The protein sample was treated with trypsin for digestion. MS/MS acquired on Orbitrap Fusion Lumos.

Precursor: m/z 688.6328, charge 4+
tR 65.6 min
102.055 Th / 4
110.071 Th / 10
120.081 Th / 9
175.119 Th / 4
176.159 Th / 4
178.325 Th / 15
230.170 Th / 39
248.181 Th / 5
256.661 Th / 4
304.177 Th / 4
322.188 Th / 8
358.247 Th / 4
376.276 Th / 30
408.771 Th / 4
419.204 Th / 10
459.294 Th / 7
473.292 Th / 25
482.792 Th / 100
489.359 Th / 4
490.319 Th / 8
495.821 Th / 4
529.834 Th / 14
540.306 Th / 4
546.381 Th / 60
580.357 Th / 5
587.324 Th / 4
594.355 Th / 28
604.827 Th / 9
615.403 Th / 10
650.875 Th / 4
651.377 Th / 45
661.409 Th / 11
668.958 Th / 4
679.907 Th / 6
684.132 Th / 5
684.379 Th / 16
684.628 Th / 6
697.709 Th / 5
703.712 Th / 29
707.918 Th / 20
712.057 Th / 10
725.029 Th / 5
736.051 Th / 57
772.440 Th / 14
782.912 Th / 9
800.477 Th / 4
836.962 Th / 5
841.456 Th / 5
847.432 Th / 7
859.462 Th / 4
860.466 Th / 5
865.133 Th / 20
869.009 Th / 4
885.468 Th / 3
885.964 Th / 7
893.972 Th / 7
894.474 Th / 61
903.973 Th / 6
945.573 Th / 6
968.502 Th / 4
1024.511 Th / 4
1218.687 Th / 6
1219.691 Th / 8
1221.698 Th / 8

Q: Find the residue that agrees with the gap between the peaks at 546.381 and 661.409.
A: The residue matching the gap of 115.028 is aspartate (D), residue mass 115.027.

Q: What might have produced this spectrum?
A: (+229.16)-K(+229.16)AGTQ(+0.98)IENIEEDFRDGLK(+229.16) [99%]

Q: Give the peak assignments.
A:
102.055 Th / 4 [imm. E]
110.071 Th / 10 [unassigned]
120.081 Th / 9 [imm. F]
175.119 Th / 4 [unassigned]
176.159 Th / 4 [unassigned]
178.325 Th / 15 [unassigned]
230.170 Th / 39 [cleaved tag]
248.181 Th / 5 [unassigned]
256.661 Th / 4 [unassigned]
304.177 Th / 4 [int FR]
322.188 Th / 8 [unassigned]
358.247 Th / 4 [b3²⁺]
376.276 Th / 30 [y1]
408.771 Th / 4 [b4²⁺]
419.204 Th / 10 [int DFR]
459.294 Th / 7 [unassigned]
473.292 Th / 25 [b5²⁺]
482.792 Th / 100 [y6²⁺]
489.359 Th / 4 [y2]
490.319 Th / 8 [unassigned]
495.821 Th / 4 [unassigned]
529.834 Th / 14 [b6²⁺]
540.306 Th / 4 [y7²⁺]
546.381 Th / 60 [y3]
580.357 Th / 5 [unassigned]
587.324 Th / 4 [unassigned]
594.355 Th / 28 [b7²⁺]
604.827 Th / 9 [y8²⁺]
615.403 Th / 10 [unassigned]
650.875 Th / 4 [unassigned]
651.377 Th / 45 [b8²⁺]
661.409 Th / 11 [y4]
668.958 Th / 4 [unassigned]
679.907 Th / 6 [unassigned]
684.132 Th / 5 [precursor-H2O⁴⁺]
684.379 Th / 16 [precursor-NH3⁴⁺]
684.628 Th / 6 [precursor-NH3⁴⁺ 13C]
697.709 Th / 5 [b14³⁺]
703.712 Th / 29 [unassigned]
707.918 Th / 20 [b9²⁺]
712.057 Th / 10 [unassigned]
725.029 Th / 5 [unassigned]
736.051 Th / 57 [b15³⁺]
772.440 Th / 14 [b10²⁺]
782.912 Th / 9 [y11²⁺]
800.477 Th / 4 [y5-NH3]
836.962 Th / 5 [b11²⁺]
841.456 Th / 5 [unassigned]
847.432 Th / 7 [y12²⁺]
859.462 Th / 4 [unassigned]
860.466 Th / 5 [unassigned]
865.133 Th / 20 [unassigned]
869.009 Th / 4 [unassigned]
885.468 Th / 3 [b12-H2O²⁺]
885.964 Th / 7 [b12-NH3²⁺]
893.972 Th / 7 [unassigned]
894.474 Th / 61 [b12²⁺]
903.973 Th / 6 [y13²⁺]
945.573 Th / 6 [b5]
968.502 Th / 4 [y14²⁺]
1024.511 Th / 4 [unassigned]
1218.687 Th / 6 [unassigned]
1219.691 Th / 8 [unassigned]
1221.698 Th / 8 [unassigned]

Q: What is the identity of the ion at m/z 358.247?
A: The peak at m/z 358.247 is b3²⁺: the first 3 residues (KAG), charge 2+.

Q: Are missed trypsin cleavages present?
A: Missed sites: 2, after K1 and R14.

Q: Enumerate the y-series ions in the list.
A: y1, y2, y3, y4, y6, y7, y8, y11, y12, y13 and y14.

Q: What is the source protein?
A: Alpha-actinin-1 (Actn1, Q7TPR4), residues 47 to 64.